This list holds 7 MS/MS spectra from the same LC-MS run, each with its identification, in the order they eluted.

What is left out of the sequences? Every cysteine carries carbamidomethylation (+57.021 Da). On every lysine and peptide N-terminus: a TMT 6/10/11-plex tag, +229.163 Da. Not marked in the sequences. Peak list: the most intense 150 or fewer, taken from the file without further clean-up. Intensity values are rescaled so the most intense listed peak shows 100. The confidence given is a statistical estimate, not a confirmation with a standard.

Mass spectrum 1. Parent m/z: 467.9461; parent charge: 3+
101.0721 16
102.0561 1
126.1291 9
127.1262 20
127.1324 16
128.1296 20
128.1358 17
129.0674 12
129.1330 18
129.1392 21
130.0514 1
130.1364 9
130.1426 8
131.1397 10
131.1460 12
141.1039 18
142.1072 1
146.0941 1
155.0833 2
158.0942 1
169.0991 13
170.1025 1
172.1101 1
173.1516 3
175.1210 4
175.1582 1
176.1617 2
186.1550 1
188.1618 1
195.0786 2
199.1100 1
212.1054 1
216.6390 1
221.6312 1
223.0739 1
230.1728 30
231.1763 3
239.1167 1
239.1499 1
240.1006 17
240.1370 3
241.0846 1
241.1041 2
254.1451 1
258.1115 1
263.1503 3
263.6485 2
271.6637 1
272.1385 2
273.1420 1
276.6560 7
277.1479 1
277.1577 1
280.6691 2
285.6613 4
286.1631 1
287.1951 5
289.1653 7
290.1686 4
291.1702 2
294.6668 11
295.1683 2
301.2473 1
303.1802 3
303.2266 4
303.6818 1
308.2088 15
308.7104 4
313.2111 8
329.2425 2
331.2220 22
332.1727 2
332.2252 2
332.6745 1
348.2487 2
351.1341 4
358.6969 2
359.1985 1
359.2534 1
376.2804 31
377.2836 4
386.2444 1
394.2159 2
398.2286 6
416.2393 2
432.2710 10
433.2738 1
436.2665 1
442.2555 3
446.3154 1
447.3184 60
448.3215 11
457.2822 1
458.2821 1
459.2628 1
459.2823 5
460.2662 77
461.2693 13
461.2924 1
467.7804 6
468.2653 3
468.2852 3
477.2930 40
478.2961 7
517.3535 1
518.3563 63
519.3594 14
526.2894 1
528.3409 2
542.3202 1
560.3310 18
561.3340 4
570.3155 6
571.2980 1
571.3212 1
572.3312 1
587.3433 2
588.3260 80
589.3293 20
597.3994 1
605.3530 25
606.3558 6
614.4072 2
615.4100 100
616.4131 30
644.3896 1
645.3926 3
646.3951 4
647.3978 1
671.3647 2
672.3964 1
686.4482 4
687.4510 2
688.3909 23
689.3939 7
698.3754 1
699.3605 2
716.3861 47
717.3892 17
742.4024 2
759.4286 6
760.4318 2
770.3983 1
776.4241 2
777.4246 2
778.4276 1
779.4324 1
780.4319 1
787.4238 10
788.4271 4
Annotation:
Q immonium: 101.07
E immonium: 102.06
reporter ion: 126.13
reporter ion: 127.13
reporter ion: 127.13
reporter ion: 128.13
reporter ion: 128.14
reporter ion: 129.13
reporter ion: 129.14
reporter ion: 130.14
reporter ion: 130.14
reporter ion: 131.14
reporter ion: 131.15
int AP-28: 141.10
int AP-28 M+1: 142.11
int AP: 169.10
int AP M+1: 170.10
tag ion: 230.17
tag ion M+1: 231.18
int EQ-18: 240.10
int APA: 240.14
int EQ-18 M+1: 241.10
int EQ: 258.11
a1: 303.23
y4^2: 308.21
y4^2 M+1: 308.71
b1: 331.22
b1 M+1: 332.23
y1-17: 359.25
y1: 376.28
y1 M+1: 377.28
a2: 432.27
a2 M+1: 433.27
b2-18: 442.26
y2: 447.32
y2 M+1: 448.32
b2: 460.27
b2 M+1: 461.27
y3: 518.36
y3 M+1: 519.36
a3: 560.33
a3 M+1: 561.33
b3-18: 570.32
b3-17: 571.30
b3-18 M+1: 571.32
b3: 588.33
b3 M+1: 589.33
y4-18: 597.40
y4: 615.41
y4 M+1: 616.41
y5: 686.45
y5 M+1: 687.45
a4: 688.39
a4 M+1: 689.39
b4-18: 698.38
b4-17: 699.36
b4: 716.39
b4 M+1: 717.39
a5: 759.43
a5 M+1: 760.43
b5-17: 770.40
b5: 787.42
b5 M+1: 788.43
First choice: TEQQAPAAK
Confidence: 99%

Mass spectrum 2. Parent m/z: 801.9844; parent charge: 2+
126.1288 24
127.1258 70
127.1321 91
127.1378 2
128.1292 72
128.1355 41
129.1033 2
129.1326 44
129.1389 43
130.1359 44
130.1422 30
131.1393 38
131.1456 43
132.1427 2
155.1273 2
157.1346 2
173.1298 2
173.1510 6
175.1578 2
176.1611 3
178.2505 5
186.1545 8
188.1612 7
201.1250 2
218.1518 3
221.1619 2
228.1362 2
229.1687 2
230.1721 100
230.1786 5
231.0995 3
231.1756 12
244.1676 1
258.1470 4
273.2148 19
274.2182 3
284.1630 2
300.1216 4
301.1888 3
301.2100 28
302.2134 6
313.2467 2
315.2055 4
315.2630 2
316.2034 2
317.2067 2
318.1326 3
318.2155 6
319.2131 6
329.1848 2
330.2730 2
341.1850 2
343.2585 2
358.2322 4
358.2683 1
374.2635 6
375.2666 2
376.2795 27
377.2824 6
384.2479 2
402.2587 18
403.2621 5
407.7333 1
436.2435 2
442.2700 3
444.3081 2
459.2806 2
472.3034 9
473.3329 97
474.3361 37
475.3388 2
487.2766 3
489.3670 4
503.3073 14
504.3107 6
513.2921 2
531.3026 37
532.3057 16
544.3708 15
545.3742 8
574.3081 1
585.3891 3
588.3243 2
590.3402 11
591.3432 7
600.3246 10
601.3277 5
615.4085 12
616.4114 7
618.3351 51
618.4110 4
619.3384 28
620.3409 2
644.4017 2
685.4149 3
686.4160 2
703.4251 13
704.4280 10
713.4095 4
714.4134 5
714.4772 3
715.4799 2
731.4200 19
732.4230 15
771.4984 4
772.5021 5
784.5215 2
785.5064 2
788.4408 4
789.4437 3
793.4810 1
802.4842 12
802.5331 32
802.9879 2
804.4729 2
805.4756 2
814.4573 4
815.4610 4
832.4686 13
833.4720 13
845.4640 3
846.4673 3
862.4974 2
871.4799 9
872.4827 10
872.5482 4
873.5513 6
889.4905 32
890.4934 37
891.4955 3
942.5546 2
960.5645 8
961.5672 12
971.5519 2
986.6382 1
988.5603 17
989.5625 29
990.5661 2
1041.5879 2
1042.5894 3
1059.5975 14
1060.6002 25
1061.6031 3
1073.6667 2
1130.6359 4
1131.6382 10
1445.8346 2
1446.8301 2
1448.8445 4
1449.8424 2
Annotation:
reporter ion: 126.13
reporter ion: 127.13
reporter ion: 127.13
reporter ion: 127.14
reporter ion: 128.13
reporter ion: 128.14
reporter ion: 129.13
reporter ion: 129.14
reporter ion: 130.14
reporter ion: 130.14
reporter ion: 131.14
reporter ion: 131.15
reporter ion M+1: 132.14
int SI-28: 173.13
int SI: 201.13
int GVA: 228.14
tag ion: 230.17
int TE: 231.10
tag ion M+1: 231.18
int TGV: 258.15
a1: 273.21
a1 M+1: 274.22
int TES-18: 300.12
b1: 301.21
b1 M+1: 302.21
int TES: 318.13
int TGVA: 329.18
y1-18: 358.27
a2: 374.26
a2 M+1: 375.27
y1: 376.28
y1 M+1: 377.28
b2-18: 384.25
b2: 402.26
b2 M+1: 403.26
y2: 473.33
y2 M+1: 474.34
y2 M+2: 475.34
a3: 503.31
a3 M+1: 504.31
b3-18: 513.29
b3: 531.30
b3 M+1: 532.31
y3: 544.37
y3 M+1: 545.37
a4: 590.34
a4 M+1: 591.34
b4-18: 600.32
b4-18 M+1: 601.33
y4: 615.41
y4 M+1: 616.41
b4: 618.34
b4 M+1: 619.34
b4 M+2: 620.34
a5: 703.43
a5 M+1: 704.43
b5-18: 713.41
y5: 714.48
y5 M+1: 715.48
b5: 731.42
b5 M+1: 732.42
y6: 771.50
a6: 804.47
a6 M+1: 805.48
b6-18: 814.46
b6: 832.47
b6 M+1: 833.47
b7-18: 871.48
y7: 872.55
b7: 889.49
a8: 960.56
b8: 988.56
b9-18: 1041.59
b9: 1059.60
b10: 1130.64
First choice: ATESITGVAAPK
Confidence: 99%

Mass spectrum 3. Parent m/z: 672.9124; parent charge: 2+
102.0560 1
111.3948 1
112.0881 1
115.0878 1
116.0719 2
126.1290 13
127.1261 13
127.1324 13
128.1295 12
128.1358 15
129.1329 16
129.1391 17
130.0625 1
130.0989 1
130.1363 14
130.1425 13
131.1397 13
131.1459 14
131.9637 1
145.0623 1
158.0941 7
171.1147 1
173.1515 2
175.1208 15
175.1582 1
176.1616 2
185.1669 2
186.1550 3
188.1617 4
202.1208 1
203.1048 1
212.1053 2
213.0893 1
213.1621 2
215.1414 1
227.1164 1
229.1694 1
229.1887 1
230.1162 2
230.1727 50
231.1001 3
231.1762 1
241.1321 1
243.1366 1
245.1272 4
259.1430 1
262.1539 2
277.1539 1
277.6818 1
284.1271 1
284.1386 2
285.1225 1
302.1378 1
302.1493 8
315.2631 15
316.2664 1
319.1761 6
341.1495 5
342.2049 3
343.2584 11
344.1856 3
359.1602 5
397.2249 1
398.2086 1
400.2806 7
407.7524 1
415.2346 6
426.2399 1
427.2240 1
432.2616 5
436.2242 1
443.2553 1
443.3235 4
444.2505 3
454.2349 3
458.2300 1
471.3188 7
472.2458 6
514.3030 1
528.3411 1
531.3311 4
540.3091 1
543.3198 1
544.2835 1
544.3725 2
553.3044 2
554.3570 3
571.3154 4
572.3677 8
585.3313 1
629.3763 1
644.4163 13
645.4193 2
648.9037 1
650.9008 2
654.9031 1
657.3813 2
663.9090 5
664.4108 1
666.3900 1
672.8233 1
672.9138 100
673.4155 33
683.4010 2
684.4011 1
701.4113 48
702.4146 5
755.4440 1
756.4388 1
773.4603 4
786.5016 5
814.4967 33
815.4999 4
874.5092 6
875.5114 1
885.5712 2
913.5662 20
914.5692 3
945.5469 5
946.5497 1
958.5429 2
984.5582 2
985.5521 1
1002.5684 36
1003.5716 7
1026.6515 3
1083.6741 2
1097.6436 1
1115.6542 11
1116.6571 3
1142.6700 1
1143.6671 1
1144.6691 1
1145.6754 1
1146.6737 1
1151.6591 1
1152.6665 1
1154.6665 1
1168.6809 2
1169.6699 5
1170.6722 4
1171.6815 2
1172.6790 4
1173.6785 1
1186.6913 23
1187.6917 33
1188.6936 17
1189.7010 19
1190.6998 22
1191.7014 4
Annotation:
E immonium: 102.06
R-17 immonium: 112.09
reporter ion: 126.13
reporter ion: 127.13
reporter ion: 127.13
reporter ion: 128.13
reporter ion: 128.14
reporter ion: 129.13
reporter ion: 129.14
reporter ion: 130.14
reporter ion: 130.14
reporter ion: 131.14
reporter ion: 131.15
int GS: 145.06
y1-17: 158.09
int IG: 171.11
y1: 175.12
int IV-28: 185.17
int TE-28: 203.10
int GAT-18: 212.11
int TE-18: 213.09
int IV: 213.16
int EI-28: 215.14
int GAT: 230.12
tag ion: 230.17
int TE: 231.10
tag ion M+1: 231.18
int EI: 243.14
y2-17: 245.13
y2: 262.15
int ATE-18: 284.13
int ATE: 302.14
y3-17: 302.15
a1: 315.26
a1 M+1: 316.27
y3: 319.18
int EIV: 342.20
b1: 343.26
int TEI: 344.19
int GATE: 359.16
b2: 400.28
y4-17: 415.23
y4: 432.26
int TEIV: 443.26
a3: 443.32
b3: 471.32
y5-17: 514.30
y5: 531.33
a4: 544.37
b4-18: 554.36
b4: 572.37
y6: 644.42
y6 M+1: 645.42
precursor-18^2: 663.91
precursor-18^2 M+1: 664.41
precursor^2: 672.91
a5: 673.42
b5-18: 683.40
b5-18 M+1: 684.40
b5: 701.41
b5 M+1: 702.41
y7-18: 755.44
y7-17: 756.44
y7: 773.46
a6: 786.50
b6: 814.50
b6 M+1: 815.50
y8: 874.51
y8 M+1: 875.51
a7: 885.57
b7: 913.57
b7 M+1: 914.57
y9: 945.55
y9 M+1: 946.55
y10-18: 984.56
y10: 1002.57
y10 M+1: 1003.57
b8: 1026.65
b9: 1083.67
First choice: IGATEIVIGSR
Confidence: 99%

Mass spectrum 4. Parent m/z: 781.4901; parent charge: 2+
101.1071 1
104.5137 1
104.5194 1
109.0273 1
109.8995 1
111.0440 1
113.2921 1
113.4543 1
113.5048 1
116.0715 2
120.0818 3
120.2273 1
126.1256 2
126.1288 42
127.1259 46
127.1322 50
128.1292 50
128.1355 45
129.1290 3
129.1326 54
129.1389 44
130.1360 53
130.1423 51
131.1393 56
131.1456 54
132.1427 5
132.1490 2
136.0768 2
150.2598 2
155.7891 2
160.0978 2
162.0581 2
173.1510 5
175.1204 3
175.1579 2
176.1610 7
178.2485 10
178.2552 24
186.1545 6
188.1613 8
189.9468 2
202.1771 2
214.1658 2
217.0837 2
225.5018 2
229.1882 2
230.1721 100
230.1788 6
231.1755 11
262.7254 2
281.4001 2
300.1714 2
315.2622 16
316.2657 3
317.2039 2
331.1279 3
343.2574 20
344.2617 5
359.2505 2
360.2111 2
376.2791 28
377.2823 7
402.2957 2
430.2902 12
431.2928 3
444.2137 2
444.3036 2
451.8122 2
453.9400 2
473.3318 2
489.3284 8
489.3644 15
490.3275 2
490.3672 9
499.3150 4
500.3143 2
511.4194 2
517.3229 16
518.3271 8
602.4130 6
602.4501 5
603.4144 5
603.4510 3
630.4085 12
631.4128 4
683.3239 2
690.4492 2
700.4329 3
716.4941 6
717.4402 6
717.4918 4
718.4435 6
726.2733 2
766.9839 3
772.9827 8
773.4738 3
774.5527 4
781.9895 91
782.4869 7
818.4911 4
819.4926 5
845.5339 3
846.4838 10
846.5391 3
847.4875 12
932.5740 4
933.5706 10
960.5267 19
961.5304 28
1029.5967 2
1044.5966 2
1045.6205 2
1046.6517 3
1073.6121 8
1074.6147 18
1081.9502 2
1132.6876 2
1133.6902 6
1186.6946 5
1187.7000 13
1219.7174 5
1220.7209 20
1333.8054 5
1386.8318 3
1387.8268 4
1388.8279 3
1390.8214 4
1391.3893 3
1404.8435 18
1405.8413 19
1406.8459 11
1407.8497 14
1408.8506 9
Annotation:
reporter ion: 126.13
reporter ion: 126.13
reporter ion: 127.13
reporter ion: 127.13
reporter ion: 128.13
reporter ion: 128.14
reporter ion: 129.13
reporter ion: 129.13
reporter ion: 129.14
reporter ion: 130.14
reporter ion: 130.14
reporter ion: 131.14
reporter ion: 131.15
reporter ion M+1: 132.14
reporter ion M+1: 132.15
tag ion: 230.17
tag ion M+1: 231.18
a1: 315.26
a1 M+1: 316.27
int SEN: 331.13
b1: 343.26
b1 M+1: 344.26
y1-17: 359.25
y1: 376.28
y1 M+1: 377.28
a2: 402.30
b2: 430.29
b2 M+1: 431.29
int LSEN: 444.21
a3: 489.33
y2: 489.36
a3 M+1: 490.33
y2 M+1: 490.37
b3-18: 499.32
b3-18 M+1: 500.31
b3: 517.32
b3 M+1: 518.33
a4: 602.41
y3: 602.45
a4 M+1: 603.41
y3 M+1: 603.45
b4: 630.41
b4 M+1: 631.41
y4: 716.49
b5: 717.44
y4 M+1: 717.49
b5 M+1: 718.44
precursor-17^2: 772.98
a6: 818.49
y5: 845.53
b6: 846.48
y6: 932.57
b7: 960.53
a8: 1045.62
b8: 1073.61
y8: 1132.69
b9: 1186.69
y9: 1219.72
First choice: LSSLSENLLK
Confidence: 99%

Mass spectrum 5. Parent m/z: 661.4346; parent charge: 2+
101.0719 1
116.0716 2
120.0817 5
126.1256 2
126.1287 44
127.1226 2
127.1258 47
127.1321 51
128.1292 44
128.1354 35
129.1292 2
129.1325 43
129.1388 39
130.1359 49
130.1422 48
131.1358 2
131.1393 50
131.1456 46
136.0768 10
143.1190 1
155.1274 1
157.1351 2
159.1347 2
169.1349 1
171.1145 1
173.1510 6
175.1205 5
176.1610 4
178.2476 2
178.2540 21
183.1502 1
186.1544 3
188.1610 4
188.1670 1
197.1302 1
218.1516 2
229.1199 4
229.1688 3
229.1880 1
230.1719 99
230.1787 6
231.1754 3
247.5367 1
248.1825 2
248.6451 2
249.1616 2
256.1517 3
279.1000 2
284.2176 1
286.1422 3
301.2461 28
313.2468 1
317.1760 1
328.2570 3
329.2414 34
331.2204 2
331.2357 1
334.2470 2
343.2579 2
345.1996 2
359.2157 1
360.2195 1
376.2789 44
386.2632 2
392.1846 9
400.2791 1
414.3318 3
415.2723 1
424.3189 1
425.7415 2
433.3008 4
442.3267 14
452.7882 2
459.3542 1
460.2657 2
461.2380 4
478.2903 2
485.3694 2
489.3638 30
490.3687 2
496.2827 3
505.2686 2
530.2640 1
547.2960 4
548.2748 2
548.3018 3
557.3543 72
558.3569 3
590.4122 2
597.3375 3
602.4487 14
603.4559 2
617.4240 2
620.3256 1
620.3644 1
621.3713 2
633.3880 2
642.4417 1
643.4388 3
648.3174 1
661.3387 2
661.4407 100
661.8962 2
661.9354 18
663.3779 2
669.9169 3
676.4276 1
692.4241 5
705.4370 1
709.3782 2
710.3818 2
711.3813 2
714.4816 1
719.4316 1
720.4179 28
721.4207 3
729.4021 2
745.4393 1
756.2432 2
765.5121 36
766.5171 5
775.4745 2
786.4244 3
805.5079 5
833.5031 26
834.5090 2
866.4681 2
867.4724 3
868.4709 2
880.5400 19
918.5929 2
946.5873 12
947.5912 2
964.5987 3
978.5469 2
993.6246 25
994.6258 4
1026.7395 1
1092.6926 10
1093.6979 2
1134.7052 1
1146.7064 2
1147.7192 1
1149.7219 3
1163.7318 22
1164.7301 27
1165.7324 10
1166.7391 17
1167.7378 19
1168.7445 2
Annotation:
reporter ion: 126.13
reporter ion: 126.13
reporter ion: 127.12
reporter ion: 127.13
reporter ion: 127.13
reporter ion: 128.13
reporter ion: 128.14
reporter ion: 129.13
reporter ion: 129.13
reporter ion: 129.14
reporter ion: 130.14
reporter ion: 130.14
reporter ion: 131.14
reporter ion: 131.14
reporter ion: 131.15
Y immonium: 136.08
int ID: 229.12
tag ion: 230.17
tag ion M+1: 231.18
int DY: 279.10
a1: 301.25
b1: 329.24
y1: 376.28
int IDY: 392.18
a2: 414.33
b2-18: 424.32
b2: 442.33
y2: 489.36
y2 M+1: 490.37
int IDYL: 505.27
b3: 557.35
b3 M+1: 558.36
y3: 602.45
y3 M+1: 603.46
a4: 692.42
b4: 720.42
b4 M+1: 721.42
y4: 765.51
y4 M+1: 766.52
a5: 805.51
b5: 833.50
b5 M+1: 834.51
y5: 880.54
a6: 918.59
b6: 946.59
b6 M+1: 947.59
y6: 993.62
y6 M+1: 994.63
First choice: VIDYLLK
Confidence: 99%

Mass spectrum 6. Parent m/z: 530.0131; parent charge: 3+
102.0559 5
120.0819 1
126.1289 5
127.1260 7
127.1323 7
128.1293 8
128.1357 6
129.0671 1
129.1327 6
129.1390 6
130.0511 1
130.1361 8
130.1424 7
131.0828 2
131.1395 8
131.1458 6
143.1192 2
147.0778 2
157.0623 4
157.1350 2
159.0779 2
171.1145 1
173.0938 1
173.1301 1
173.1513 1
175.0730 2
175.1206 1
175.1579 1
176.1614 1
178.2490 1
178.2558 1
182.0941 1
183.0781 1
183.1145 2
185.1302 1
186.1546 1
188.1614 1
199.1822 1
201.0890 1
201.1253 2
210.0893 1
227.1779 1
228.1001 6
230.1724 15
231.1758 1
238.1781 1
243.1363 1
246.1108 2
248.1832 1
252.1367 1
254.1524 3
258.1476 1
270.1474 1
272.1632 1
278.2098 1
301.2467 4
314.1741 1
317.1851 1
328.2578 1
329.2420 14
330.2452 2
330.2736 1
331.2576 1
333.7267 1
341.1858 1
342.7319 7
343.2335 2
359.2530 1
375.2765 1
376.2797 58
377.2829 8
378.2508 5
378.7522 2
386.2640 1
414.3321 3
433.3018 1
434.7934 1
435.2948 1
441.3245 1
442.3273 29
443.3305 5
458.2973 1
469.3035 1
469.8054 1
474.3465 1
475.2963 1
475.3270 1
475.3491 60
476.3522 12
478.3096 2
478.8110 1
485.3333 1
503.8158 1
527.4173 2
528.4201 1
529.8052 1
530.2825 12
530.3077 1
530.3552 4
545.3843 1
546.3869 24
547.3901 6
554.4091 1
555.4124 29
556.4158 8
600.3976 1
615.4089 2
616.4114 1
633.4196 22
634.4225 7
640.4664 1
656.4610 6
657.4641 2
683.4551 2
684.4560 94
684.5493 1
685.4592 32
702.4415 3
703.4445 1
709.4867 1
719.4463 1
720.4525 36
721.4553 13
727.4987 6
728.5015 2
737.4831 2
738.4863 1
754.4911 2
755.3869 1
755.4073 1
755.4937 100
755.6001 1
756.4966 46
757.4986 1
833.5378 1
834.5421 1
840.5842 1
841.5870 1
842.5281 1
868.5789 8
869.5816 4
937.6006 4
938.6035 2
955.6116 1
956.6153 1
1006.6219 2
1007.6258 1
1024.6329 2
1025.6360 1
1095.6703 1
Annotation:
E immonium: 102.06
reporter ion: 126.13
reporter ion: 127.13
reporter ion: 127.13
reporter ion: 128.13
reporter ion: 128.14
reporter ion: 129.13
reporter ion: 129.14
reporter ion: 130.14
reporter ion: 130.14
int SA-28: 131.08
reporter ion: 131.14
reporter ion: 131.15
int AV-28: 143.12
int SS-28: 147.08
int SS-18: 157.06
int AI-28: 157.14
int SA: 159.08
int AV: 171.11
int EA-28: 173.09
int IS-28: 173.13
int SS: 175.07
int EA-18: 183.08
int IS-18: 183.11
int AI: 185.13
int II-28: 199.18
int EA: 201.09
int IS: 201.13
int II: 227.18
int SSA-18: 228.10
tag ion: 230.17
tag ion M+1: 231.18
y2^2: 238.18
int IE: 243.14
int SSA: 246.11
int AIS-18: 254.15
int SAV: 258.15
int AIS: 272.16
a1: 301.25
int IEA: 314.17
b1: 329.24
b1 M+1: 330.25
y1-17: 359.25
y1: 376.28
y1 M+1: 377.28
a2: 414.33
b2: 442.33
b2 M+1: 443.33
y2: 475.35
y2 M+1: 476.35
a3: 527.42
a3 M+1: 528.42
y3: 546.39
y3 M+1: 547.39
b3: 555.41
b3 M+1: 556.42
y4-18: 615.41
y4-18 M+1: 616.41
y4: 633.42
y4 M+1: 634.42
a4: 656.46
a4 M+1: 657.46
b4: 684.46
b4 M+1: 685.46
y5-18: 702.44
y5-18 M+1: 703.44
y5: 720.45
y5 M+1: 721.46
a5: 727.50
a5 M+1: 728.50
b5-18: 737.48
b5-18 M+1: 738.49
b5: 755.49
b5 M+1: 756.50
b5 M+2: 757.50
y6: 833.54
y6 M+1: 834.54
a6: 840.58
a6 M+1: 841.59
b6: 868.58
b6 M+1: 869.58
b7-18: 937.60
b7-18 M+1: 938.60
b7: 955.61
b7 M+1: 956.62
b8-18: 1024.63
b8-18 M+1: 1025.64
b9-18: 1095.67
First choice: VIIEAISSAVK
Confidence: 99%

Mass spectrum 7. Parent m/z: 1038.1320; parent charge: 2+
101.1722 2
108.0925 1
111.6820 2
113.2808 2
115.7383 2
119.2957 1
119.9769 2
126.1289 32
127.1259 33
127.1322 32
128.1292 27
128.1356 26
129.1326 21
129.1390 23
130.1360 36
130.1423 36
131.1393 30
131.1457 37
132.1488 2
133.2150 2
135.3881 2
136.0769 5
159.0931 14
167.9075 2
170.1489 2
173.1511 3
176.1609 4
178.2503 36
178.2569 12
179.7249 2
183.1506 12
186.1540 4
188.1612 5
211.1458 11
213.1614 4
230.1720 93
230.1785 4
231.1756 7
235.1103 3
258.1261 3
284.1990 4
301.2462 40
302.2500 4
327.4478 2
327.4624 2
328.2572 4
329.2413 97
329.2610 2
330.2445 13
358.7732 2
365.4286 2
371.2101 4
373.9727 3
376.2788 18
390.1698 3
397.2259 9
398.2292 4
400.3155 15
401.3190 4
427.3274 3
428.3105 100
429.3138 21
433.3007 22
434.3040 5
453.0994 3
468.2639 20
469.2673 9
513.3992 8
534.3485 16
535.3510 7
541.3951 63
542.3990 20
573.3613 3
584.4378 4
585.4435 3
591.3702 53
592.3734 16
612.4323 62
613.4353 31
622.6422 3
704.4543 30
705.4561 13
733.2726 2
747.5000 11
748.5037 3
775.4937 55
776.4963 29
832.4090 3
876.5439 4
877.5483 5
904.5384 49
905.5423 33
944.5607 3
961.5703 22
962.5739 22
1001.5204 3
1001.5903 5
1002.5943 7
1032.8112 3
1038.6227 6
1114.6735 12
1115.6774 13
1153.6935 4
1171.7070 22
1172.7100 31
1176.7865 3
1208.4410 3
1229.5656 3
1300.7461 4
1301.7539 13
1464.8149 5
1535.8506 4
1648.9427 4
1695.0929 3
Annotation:
reporter ion: 126.13
reporter ion: 127.13
reporter ion: 127.13
reporter ion: 128.13
reporter ion: 128.14
reporter ion: 129.13
reporter ion: 129.14
reporter ion: 130.14
reporter ion: 130.14
reporter ion: 131.14
reporter ion: 131.15
reporter ion M+1: 132.15
Y immonium: 136.08
W immonium: 159.09
int PI-28: 183.15
int PI: 211.15
int VI: 213.16
tag ion: 230.17
tag ion M+1: 231.18
int AY: 235.11
int WA: 258.13
int VIA: 284.20
a1: 301.25
a1 M+1: 302.25
b1: 329.24
b1 M+1: 330.24
int IWA: 371.21
y1: 376.28
int YEP: 390.17
int PIW: 397.23
int PIW M+1: 398.23
a2: 400.32
a2 M+1: 401.32
b2: 428.31
b2 M+1: 429.31
y2: 433.30
y2 M+1: 434.30
int PIWA: 468.26
int PIWA M+1: 469.27
a3: 513.40
y3: 534.35
y3 M+1: 535.35
b3: 541.40
b3 M+1: 542.40
y4-18: 573.36
a4: 584.44
a4 M+1: 585.44
y4: 591.37
y4 M+1: 592.37
b4: 612.43
b4 M+1: 613.44
y5: 704.45
y5 M+1: 705.46
a5: 747.50
a5 M+1: 748.50
b5: 775.49
b5 M+1: 776.50
a6: 876.54
b6: 904.54
b6 M+1: 905.54
y7: 961.57
y7 M+1: 962.57
b7: 1001.59
b7 M+1: 1002.59
b8: 1114.67
b8 M+1: 1115.68
y9-18: 1153.69
y9: 1171.71
y9 M+1: 1172.71
b9: 1300.75
First choice: VVIAYEPIWAIGTGK
Confidence: 99%

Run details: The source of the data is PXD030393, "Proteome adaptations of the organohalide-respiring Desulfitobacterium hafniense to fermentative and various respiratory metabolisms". Taxon: Desulfitobacterium hafniense DCB-2. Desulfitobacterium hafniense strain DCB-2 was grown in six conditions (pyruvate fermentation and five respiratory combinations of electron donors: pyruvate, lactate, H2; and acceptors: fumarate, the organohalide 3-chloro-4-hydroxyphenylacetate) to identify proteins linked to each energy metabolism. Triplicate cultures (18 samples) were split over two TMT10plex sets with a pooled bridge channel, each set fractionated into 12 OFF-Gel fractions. Sample details: strain: DCB-2; material: cells; extract: OFF-Gel peptide fraction; fraction: 07. Digestion: trypsin. Instrument: Orbitrap Fusion Lumos, HCD.